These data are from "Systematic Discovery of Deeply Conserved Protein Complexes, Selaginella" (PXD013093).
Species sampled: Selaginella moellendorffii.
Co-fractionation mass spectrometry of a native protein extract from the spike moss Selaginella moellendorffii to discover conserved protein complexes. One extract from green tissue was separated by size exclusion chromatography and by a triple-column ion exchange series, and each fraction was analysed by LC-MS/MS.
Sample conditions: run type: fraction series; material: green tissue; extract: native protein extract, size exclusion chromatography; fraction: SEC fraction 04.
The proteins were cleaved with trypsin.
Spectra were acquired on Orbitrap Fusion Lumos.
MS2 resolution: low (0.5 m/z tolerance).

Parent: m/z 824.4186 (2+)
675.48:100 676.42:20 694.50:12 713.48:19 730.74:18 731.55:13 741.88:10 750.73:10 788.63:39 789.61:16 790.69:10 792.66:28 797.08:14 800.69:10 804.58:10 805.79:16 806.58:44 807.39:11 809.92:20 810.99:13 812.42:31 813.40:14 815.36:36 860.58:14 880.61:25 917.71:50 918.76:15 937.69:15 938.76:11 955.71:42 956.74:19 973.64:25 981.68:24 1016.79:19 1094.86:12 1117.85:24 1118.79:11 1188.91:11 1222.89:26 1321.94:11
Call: TSVGDATVEIPLGNM[+15.9949]K
Posterior probability: 90%
Error: +2.5 ppm; Share of listed intensity explained: 58%; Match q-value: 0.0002; Neutral mass: 1646.823 Da; Order taken from the database: T1-S2, V3-D5, P11-K16
Fragment matches:
mz,ion
675.48,y6+
917.71,y8+
955.71,b10-H2O+
788.63,y7+
815.36,prec-H2O++
1222.89,b13-H2O+
973.64,b10+
1117.85,y10+
676.42,y6+ isotope
1016.79,y9+
956.74,b10-H2O+ isotope
713.48,b8-H2O+
730.74,y14++
789.61,y7+ isotope
918.76,y8+ isotope
860.58,b9+
1118.79,y10+ isotope
1188.91,y11+